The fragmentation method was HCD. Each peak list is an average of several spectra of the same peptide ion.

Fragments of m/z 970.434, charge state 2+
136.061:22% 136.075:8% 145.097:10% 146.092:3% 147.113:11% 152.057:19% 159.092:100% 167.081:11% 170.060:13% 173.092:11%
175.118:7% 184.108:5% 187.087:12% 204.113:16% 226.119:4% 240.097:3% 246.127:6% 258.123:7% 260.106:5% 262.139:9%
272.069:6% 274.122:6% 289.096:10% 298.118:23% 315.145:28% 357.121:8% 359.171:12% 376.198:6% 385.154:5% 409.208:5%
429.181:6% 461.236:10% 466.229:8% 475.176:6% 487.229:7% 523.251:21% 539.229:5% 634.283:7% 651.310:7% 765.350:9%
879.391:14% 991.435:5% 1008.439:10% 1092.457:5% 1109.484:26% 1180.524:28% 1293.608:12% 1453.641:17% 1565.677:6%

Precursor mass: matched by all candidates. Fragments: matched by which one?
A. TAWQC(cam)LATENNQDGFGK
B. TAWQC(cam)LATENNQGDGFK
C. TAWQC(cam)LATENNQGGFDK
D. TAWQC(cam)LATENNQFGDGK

TAWQC(cam)LATENNQGGFDK, listed as C. b and y ions matched: 13 for A, 14 for B, 16 for C and 13 for D.

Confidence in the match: almost certain, 99%
Marked peaks:
  147.113 y1
  262.139 y2
  409.208 y3
  466.229 y4
  523.251 y5
  651.310 y6
  765.350 y7
  879.391 y8
  1008.439 y9
  1109.484 y10
  1180.524 y11
  1293.608 y12
  1453.641 y13
  173.092 b2
  359.171 b3
  487.229 b4
  634.283 y6-17
  1092.457 y10-17
  145.097 a2
  246.127 internal C(cam)L-28
  258.123 internal AW
  274.122 internal C(cam)L
  289.096 internal QC(cam)
  315.145 internal WQ
  475.176 internal WQC(cam)
  159.092 immonium W